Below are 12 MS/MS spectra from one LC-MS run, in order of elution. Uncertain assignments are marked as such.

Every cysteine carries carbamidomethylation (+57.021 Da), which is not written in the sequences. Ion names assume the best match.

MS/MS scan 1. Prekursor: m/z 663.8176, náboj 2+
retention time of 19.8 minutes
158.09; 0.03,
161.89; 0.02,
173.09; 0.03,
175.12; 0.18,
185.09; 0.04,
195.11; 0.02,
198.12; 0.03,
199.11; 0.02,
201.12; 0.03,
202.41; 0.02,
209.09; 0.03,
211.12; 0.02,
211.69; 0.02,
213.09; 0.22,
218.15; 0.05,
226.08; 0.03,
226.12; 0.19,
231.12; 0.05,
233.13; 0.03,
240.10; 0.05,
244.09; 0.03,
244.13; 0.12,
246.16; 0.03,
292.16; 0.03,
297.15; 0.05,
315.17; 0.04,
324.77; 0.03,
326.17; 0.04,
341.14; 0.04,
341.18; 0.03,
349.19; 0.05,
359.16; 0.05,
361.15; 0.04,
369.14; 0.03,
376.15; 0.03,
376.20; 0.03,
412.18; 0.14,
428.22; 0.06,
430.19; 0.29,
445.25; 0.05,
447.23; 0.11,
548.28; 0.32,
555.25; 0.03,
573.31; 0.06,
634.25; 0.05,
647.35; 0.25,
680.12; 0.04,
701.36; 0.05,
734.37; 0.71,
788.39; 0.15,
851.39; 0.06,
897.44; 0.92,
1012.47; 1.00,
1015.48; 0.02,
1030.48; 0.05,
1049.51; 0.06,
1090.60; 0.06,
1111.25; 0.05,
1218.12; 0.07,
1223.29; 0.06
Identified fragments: 175.12: y1 +R | 447.23: y5 | 734.37: y8 +LSS | 897.44: y9 +Y | 430.19: b4 | 158.09: y1-NH3 | 412.18: b4-H2O | 315.17: a3
Candidate: NDLSYLSSGASGR, 35% or none of these, 65%

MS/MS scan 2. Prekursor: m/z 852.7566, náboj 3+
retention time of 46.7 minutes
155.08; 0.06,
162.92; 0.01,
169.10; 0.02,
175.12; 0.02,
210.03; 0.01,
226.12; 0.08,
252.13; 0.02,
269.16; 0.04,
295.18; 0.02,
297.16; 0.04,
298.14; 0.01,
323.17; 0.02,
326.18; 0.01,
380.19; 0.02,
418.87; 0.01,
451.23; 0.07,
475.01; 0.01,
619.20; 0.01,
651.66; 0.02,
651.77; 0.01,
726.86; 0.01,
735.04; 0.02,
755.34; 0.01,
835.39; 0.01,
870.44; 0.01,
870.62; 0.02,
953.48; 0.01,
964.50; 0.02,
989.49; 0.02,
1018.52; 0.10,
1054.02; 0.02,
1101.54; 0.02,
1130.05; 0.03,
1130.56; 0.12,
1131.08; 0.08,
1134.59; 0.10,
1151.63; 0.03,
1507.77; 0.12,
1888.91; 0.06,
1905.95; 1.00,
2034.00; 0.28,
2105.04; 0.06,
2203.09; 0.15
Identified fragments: -
Candidate: unidentified

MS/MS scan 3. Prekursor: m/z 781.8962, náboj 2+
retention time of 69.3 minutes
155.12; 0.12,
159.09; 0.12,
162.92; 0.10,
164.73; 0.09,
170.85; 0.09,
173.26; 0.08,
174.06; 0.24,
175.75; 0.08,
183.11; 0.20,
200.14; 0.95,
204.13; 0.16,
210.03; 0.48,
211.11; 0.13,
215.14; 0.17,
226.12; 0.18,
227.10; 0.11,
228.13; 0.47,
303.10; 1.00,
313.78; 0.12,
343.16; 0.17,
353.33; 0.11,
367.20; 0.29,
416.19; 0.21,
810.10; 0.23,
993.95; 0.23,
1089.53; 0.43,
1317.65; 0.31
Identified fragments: -
Candidate: not identified

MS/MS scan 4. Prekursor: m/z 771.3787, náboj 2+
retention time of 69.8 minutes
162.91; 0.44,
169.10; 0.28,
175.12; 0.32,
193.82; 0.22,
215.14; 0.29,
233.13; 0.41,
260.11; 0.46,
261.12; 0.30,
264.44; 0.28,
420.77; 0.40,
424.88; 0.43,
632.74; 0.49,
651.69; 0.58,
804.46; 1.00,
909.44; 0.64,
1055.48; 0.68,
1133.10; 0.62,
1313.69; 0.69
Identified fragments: -
Candidate: none found

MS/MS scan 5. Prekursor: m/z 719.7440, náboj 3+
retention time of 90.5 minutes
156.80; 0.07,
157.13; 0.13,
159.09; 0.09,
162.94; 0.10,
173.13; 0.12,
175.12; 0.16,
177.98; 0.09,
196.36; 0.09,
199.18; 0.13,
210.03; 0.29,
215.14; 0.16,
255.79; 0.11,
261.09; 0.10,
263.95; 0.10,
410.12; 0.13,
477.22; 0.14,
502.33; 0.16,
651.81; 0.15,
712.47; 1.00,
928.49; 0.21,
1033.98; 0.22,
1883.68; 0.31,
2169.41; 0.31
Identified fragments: -
Candidate: no peptide assigned

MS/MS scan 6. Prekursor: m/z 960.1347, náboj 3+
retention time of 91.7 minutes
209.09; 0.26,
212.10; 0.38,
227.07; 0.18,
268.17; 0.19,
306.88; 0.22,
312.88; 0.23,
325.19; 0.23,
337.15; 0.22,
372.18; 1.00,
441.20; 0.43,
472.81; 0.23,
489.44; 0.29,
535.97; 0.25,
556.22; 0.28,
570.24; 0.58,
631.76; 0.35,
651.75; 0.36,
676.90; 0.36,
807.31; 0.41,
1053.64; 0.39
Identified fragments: -
Candidate: no peptide assigned

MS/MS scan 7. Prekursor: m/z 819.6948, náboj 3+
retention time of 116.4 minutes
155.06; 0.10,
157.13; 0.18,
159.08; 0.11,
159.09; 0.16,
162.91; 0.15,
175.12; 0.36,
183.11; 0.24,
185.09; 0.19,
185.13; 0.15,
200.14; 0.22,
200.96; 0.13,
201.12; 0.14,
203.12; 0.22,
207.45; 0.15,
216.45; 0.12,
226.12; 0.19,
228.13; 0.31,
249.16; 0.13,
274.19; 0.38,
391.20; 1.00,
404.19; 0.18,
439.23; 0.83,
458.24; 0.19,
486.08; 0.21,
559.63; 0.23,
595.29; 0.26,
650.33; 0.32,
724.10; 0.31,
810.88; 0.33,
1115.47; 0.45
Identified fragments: -
Candidate: unassigned

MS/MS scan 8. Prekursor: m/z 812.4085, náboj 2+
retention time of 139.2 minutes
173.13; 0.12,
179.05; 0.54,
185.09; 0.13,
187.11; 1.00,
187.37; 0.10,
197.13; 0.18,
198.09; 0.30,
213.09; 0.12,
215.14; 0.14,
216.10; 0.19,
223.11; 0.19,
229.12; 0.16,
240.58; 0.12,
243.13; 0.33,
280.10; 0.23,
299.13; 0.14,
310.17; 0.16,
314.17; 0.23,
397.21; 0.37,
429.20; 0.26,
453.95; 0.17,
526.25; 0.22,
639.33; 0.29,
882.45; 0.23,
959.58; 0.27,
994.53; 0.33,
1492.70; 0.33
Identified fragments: 310.17: y2 +YK | 397.21: y3 +S | 526.25: y4 +E | 639.33: y5 +L | 994.53: y8 +LEI | 187.11: a2 | 314.17: EAL internal
Candidate: DVNTEALEILESYK, 90%
Chemical formula: C71H114N16O27
Share of listed intensity explained: 38%
Order not fixed by the main ion series: D1-A6, L7-I9, Y13-K14

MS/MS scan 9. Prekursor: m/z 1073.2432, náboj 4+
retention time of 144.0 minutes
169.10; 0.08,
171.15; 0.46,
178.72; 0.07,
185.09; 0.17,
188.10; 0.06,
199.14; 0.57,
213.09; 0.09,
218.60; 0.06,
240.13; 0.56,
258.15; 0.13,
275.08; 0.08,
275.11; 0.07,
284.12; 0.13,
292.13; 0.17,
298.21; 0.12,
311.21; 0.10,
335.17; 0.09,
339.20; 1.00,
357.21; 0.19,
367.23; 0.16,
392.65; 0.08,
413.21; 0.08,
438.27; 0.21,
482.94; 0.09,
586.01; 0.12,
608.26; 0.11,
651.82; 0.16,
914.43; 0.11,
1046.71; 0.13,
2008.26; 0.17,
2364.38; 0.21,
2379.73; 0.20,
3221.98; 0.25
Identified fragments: -
Candidate: unidentified

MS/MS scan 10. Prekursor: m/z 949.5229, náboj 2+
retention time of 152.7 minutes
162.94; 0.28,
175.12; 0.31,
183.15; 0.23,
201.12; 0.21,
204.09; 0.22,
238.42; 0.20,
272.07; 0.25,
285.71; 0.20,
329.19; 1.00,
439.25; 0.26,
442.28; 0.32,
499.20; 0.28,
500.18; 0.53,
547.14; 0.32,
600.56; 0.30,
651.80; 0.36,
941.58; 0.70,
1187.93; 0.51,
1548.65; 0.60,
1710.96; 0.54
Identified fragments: -
Candidate: unassigned

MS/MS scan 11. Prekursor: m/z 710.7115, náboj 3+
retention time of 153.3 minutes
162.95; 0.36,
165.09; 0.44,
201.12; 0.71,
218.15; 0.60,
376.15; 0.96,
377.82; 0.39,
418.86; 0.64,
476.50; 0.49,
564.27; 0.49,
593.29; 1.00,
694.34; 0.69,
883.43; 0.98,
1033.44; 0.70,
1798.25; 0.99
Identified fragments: 218.15: y2 +AK | 593.29: y5 +PYD | 694.34: y6 +T | 883.43: b7 | 201.12: y2-NH3 | 376.15: PYD internal
Candidate: KEIYFMAVIDILTPYDAK, 60% or none of these, 40%

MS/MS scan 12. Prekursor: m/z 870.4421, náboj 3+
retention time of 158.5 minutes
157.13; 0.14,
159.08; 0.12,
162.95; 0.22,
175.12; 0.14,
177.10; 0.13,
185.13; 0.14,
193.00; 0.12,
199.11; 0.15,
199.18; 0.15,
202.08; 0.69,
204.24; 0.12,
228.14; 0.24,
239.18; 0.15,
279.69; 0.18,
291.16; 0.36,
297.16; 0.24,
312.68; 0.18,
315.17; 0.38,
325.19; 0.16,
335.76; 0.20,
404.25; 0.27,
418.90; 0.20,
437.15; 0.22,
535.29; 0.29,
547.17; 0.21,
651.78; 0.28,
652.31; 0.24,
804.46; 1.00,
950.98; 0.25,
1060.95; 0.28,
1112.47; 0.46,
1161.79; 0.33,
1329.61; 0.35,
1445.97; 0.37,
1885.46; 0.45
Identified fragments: 291.16: y3 +GSK | 404.25: y4 +L | 535.29: y5 +M | 804.46: y8 +GLV | 202.08: b2 +SN | 315.17: b3 +L | 297.16: b3-H2O
Candidate: SNLYQDDAVTGEASGLALGLVMLGSK, 60% or none of these, 40%

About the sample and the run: Recorded for this sample: organism: Carassius carassius. Proteolysis: trypsin. Spectra were acquired on Q Exactive.